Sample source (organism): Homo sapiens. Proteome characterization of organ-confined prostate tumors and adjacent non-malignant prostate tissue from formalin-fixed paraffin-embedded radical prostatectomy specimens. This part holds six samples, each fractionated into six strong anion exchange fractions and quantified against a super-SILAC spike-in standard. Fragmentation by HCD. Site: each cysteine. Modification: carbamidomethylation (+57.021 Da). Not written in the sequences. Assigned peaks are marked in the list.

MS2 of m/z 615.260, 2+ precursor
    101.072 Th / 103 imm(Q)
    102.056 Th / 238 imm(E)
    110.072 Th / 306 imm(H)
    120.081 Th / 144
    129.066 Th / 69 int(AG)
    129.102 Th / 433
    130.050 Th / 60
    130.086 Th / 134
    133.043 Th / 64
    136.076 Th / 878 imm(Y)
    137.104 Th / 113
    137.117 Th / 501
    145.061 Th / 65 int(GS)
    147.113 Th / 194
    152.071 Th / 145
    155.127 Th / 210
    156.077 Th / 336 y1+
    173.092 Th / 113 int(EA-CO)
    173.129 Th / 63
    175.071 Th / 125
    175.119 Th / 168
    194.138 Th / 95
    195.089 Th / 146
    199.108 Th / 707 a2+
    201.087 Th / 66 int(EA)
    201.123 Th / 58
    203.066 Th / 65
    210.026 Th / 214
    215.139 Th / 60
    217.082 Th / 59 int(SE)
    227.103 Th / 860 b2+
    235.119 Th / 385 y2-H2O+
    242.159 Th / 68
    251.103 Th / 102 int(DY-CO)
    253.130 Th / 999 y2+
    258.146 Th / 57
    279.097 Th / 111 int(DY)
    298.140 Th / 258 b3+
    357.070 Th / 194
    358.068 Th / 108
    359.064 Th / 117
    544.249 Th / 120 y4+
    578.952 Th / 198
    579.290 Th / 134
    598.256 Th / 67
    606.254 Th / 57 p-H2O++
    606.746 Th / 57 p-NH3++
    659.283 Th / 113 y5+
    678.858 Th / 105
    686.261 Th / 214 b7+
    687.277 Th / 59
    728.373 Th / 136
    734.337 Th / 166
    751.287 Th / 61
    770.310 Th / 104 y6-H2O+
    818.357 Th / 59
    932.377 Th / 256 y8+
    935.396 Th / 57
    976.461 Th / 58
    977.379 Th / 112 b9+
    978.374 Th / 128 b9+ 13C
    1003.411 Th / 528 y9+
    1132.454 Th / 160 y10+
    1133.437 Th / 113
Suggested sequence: PEAGSEDYQPH, 0.99
PTMs: none; Formula: C52H72N14O21; Calculated mass: 1228.4996 Da; Cleavages seen: 7 of 10; Measured neutral mass: 1228.505 Da; Order not shown by the fragments: G4-E6, Y8-Q9